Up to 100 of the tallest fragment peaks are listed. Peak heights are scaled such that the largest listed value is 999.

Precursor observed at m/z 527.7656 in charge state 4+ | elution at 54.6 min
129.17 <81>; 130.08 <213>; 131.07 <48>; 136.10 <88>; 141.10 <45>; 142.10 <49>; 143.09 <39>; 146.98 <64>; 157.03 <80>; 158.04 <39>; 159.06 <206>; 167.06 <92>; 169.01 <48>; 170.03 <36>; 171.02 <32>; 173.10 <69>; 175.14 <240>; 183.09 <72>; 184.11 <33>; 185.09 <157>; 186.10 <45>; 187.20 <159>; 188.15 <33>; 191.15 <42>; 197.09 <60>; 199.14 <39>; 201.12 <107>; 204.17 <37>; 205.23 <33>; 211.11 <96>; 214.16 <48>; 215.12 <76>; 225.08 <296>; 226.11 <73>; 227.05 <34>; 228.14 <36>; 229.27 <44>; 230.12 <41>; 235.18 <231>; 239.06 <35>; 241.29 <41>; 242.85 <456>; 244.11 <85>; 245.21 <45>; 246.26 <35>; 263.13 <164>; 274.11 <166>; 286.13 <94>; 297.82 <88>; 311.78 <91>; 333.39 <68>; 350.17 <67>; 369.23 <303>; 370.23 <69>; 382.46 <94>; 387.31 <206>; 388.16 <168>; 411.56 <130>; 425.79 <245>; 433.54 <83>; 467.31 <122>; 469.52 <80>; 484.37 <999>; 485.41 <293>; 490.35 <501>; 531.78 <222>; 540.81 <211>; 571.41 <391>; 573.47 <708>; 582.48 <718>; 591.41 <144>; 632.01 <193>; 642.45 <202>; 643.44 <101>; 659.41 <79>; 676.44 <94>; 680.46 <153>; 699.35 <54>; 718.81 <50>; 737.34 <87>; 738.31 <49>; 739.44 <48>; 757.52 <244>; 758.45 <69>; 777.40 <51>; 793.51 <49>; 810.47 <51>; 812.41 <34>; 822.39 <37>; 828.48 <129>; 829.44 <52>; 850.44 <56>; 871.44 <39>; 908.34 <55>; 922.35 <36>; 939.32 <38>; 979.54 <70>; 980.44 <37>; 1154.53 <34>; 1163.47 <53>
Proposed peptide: SHYPHDIETTVADASPLVR
Confidence in the match: 0.99
Alternative assignments: none
Modifications: none; Chemical formula: C92H142N26O31; Monoisotopic mass: 2107.0334 Da; Matched intensity: 57%; Cleavages seen: 16 of 18; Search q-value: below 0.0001; Protein match: Acyl-AMP synthetase (MSMEI_3384, I7G1Y7); Location: 505-523; Observed mass: 2107.033 Da; Stretches of unproven order: S1-H2, Y3-P4
Peak assignments:
175.14	y(1)
274.11	y(2)
387.31	y(3)
484.37	y(4)
242.85	y(4)^2+
571.41	y(5)
642.45	y(6)
757.52	y(7)
828.48	y(8)
812.41	y(15)^2+
225.08	b(2)
311.78	b(5)^2+
737.34	b(6)
850.44	b(7)
425.79	b(7)^2+
979.54	b(8)
490.35	b(8)^2+
540.81	b(9)^2+
591.41	b(10)^2+
676.44	b(12)^2+
810.47	y(8)-H2O
531.78	b(9)-H2O^2+
582.48	b(10)-H2O^2+
632.01	b(11)-H2O^2+
197.09	a(2)
369.23	b(6)^2+ or y(3)-H2O
467.31	y(4)-NH3 or b(4)-H2O
136.10	immonium Y
485.41	y(4) isotope
643.44	y(6) isotope
738.31	b(6) isotope
758.45	y(7) isotope
829.44	y(8) isotope
980.44	b(8) isotope

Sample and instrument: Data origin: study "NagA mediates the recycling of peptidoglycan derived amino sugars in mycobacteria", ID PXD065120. Organism: Mycolicibacterium smegmatis. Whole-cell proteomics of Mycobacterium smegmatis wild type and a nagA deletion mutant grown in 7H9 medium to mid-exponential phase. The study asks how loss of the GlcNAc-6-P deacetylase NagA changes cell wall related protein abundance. Protein digestion was performed with trypsin. Instrument | Orbitrap Fusion. Fragment masses are of low resolution, good to about 0.5 m/z.